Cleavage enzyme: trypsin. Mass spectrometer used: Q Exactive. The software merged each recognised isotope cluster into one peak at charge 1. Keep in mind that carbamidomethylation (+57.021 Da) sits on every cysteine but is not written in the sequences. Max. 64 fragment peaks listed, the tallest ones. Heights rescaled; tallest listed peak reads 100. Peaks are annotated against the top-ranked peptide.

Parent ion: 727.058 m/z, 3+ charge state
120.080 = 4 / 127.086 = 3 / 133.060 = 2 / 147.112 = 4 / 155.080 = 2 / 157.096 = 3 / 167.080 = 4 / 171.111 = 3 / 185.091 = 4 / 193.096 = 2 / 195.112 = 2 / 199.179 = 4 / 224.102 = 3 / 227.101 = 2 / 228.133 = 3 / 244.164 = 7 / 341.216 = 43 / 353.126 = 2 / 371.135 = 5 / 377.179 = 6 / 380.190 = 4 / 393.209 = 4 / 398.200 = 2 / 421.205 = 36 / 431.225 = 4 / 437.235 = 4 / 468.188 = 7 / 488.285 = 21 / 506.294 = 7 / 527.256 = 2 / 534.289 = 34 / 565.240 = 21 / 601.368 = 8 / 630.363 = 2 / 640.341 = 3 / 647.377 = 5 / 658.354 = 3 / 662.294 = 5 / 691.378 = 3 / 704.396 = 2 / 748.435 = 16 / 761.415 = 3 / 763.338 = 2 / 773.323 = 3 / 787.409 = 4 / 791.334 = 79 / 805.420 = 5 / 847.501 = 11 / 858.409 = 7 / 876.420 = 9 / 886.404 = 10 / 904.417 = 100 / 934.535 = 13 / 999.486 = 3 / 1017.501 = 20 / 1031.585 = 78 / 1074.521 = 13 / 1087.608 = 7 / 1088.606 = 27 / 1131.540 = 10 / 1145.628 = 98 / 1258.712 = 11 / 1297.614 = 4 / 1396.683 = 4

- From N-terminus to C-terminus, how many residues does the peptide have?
  Number of residues: 21.

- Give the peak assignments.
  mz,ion
120.080,Imm-F
127.086,internal GP-28
147.112,y1
155.080,internal GP
157.096,internal PS-28
167.080,internal PS-18
171.111,y3^2
185.091,internal PS
195.112,internal PP
228.133,internal LGG
244.164,y2
341.216,y3
431.225,internal PSVF
488.285,y4
601.368,y5
691.378,internal PSVFIF
748.435,y6
847.501,y7
934.535,y8
1031.585,y9
1088.606,y10
1145.628,y11
1258.712,y12

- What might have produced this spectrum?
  {"VPPCAAPDLLGGPSVFIFPPK": "99%"}

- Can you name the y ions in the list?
  y1, y2, y3, y4, y5, y6, y7, y8, y9, y10, y11 and y12.

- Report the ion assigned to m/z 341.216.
  For m/z 341.216, the assignment is y3: the last 3 residues (PPK), charge 1+.

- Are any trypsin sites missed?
  There are none.